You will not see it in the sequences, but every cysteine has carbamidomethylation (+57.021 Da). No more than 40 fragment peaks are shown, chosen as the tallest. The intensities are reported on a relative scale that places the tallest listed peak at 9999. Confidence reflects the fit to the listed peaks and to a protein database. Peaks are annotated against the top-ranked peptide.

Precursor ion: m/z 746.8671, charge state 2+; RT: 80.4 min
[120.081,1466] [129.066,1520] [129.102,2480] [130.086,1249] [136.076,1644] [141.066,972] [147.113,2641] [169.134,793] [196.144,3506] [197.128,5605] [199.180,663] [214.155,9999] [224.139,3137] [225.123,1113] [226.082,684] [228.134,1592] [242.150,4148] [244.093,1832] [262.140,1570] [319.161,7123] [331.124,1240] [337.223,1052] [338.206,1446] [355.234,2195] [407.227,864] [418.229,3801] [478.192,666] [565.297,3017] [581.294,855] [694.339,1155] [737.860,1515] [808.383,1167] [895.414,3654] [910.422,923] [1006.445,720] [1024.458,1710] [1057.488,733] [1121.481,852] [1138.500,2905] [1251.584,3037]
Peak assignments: y1 at 147.113 | y2 at 262.140 | y3 at 319.161 | y4 at 418.229 | y5 at 565.297 | y6 at 694.339 | y7 at 808.383 | y8 at 895.414 | y9 at 1024.458 | y10 at 1138.500 | y11 at 1251.584 | b2 at 242.150 | b3 at 355.234 | y1-H2O at 129.102 | y1-NH3 at 130.086 | y9-H2O at 1006.445 | y10-NH3 at 1121.481 | b2-H2O at 224.139 | b2-NH3 at 225.123 | b3-H2O at 337.223 | b3-NH3 at 338.206 | b5-NH3 at 581.294 | b8-H2O at 910.422 | b9-H2O at 1057.488 | a2 at 214.155 | prec-H2O++ at 737.860 | internal NE-H2O at 226.082 | internal LN at 228.134 | internal NE at 244.093 | internal NES at 331.124 | internal SNEF at 478.192 | immonium F at 120.081
Call: QLLNESNEFVGDK - confident, 99%
Backbone bonds with an ion: 11 of 12
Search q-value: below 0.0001
Precursor neutral mass: 1491.720 Da

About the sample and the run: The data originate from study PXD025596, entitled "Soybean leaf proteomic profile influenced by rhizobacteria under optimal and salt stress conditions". The sample originates from Glycine max. Sample conditions: material: leaf; setting: growth chamber, vermiculite; time: 28 days after planting. Digestion of the proteins employed trypsin. What were the spectra measured on? Q Exactive HF.